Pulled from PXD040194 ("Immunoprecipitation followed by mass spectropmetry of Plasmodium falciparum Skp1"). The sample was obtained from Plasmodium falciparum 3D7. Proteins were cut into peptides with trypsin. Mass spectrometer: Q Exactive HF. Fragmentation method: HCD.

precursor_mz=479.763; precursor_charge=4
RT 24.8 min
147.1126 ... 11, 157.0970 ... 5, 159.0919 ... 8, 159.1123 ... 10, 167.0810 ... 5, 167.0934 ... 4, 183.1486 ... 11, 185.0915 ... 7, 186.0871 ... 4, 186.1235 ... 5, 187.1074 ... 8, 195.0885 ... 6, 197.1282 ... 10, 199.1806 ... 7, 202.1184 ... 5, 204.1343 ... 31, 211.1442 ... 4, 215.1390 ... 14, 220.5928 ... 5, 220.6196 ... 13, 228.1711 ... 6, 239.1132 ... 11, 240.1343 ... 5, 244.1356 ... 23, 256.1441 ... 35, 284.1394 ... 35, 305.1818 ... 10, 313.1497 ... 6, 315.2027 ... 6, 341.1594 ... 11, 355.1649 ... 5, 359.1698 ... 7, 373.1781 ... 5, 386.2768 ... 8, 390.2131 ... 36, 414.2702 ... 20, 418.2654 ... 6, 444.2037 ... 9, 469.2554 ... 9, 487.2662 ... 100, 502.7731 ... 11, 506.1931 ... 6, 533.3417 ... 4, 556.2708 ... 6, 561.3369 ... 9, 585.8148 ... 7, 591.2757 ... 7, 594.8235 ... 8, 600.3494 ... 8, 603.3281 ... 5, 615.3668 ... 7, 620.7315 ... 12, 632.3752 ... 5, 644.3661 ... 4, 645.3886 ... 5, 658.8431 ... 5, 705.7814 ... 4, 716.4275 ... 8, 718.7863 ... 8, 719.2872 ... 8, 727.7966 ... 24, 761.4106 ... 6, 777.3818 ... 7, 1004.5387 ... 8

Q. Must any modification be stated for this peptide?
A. No, none to report.

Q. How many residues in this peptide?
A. Residues: 17.

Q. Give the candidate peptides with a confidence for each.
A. KVSVFAEKDPSQIPWGK, probability 99%

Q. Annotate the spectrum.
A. 147.1126 y1 | 157.0970 int. PS-CO | 159.0919 Imm-W | 167.0810 int. PS-H2O | 185.0915 int. PS | 186.1235 y2-H2O | 187.1074 y2-NH3 | 204.1343 y2 | 211.1442 b2-NH3 | 228.1711 b2 | 244.1356 y4^2+ | 256.1441 int. PW-CO | 284.1394 int. PW | 313.1497 int. PSQ | 315.2027 b3 | 341.1594 int. PWG | 386.2768 a4 | 390.2131 y3 | 414.2702 b4 | 469.2554 y4-H2O | 487.2662 y4 | 502.7731 b9^2+ | 533.3417 a5 | 561.3369 b5 | 585.8148 b11-H2O^2+ | 600.3494 y5 | 632.3752 b6 | 658.8431 b12^2+ | 761.4106 b7 | 1004.5387 b9

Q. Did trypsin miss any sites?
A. 2, on the C-terminal side of K1 and K8.

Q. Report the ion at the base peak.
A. At m/z 487.2662 the ion is y4, which denotes the last 4 residues (PWGK), charge 1+.